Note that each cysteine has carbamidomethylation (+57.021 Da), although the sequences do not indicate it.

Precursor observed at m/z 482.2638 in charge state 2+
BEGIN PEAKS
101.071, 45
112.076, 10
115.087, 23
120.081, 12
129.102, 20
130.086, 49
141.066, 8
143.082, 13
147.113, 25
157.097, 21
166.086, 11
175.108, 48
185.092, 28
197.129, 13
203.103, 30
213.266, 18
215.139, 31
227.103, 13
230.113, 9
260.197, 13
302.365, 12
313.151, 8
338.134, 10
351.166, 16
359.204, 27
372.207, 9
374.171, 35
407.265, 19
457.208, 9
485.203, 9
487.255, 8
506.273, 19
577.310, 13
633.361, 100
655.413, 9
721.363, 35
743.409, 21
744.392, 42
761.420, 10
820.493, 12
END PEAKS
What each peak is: 147.113 -> y1 | 260.197 -> y2 | 407.265 -> y3 | 633.361 -> y5 | 761.420 -> y6 | 203.103 -> b2 | 129.102 -> y1-H2O | 130.086 -> y1-NH3 | 743.409 -> y6-H2O | 744.392 -> y6-NH3 | 372.207 -> y6-H2O(2+) | 185.092 -> b2-H2O | 313.151 -> b3-H2O | 175.108 -> a2 | 227.103 -> PE internal | 230.113 -> TQ internal | 374.171 -> PEF internal | 487.255 -> PEFI internal | 101.071 -> Q immonium | 120.081 -> F immonium
Possible sequences: {"TTQPEFIK": 0.99}
Mods: none
Chemical formula: C44H70N10O14
Calculated monoisotopic mass: 962.5073 Da
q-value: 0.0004
Specificity: one end was not made by the enzyme

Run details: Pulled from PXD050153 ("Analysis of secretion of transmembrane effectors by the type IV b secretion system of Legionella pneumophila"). Source species: Legionella pneumophila. Digested with trypsin. Mass spectrometer Q Exactive, fragmentation HCD.